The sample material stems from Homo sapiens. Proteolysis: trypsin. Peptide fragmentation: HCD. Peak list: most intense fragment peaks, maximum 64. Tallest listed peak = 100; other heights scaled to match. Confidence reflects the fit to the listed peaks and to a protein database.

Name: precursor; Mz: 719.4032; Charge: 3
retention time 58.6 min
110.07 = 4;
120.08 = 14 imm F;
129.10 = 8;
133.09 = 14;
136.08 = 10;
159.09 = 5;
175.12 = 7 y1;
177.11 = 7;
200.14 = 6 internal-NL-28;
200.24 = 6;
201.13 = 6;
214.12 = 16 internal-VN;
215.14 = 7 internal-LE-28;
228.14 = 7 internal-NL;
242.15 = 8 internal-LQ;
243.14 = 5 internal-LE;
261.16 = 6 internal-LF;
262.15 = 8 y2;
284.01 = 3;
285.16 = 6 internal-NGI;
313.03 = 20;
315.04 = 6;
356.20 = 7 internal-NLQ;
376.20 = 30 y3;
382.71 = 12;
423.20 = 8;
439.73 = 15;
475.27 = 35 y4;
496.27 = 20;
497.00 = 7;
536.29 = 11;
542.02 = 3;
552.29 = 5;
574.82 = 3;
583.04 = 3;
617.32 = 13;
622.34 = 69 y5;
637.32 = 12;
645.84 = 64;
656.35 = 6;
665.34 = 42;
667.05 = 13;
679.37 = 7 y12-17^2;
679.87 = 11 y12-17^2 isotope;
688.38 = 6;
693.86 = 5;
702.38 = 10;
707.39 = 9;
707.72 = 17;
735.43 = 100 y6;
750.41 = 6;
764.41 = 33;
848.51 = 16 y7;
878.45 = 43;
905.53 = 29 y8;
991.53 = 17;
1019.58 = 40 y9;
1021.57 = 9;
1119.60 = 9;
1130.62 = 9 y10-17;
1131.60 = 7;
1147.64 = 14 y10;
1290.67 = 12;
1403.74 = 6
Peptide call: GRGGLLEVNLQNGILFVNSR
Chance of being right: 0.99
Modified residues: none
Elemental formula: C94H158N30O28
Monoisotopic mass: 2155.1862 Da
Mass error: +0.7 ppm
Share of listed intensity explained: 47%
Cleavages seen: 10 of 19
Residues the ladder does not order: G1-L10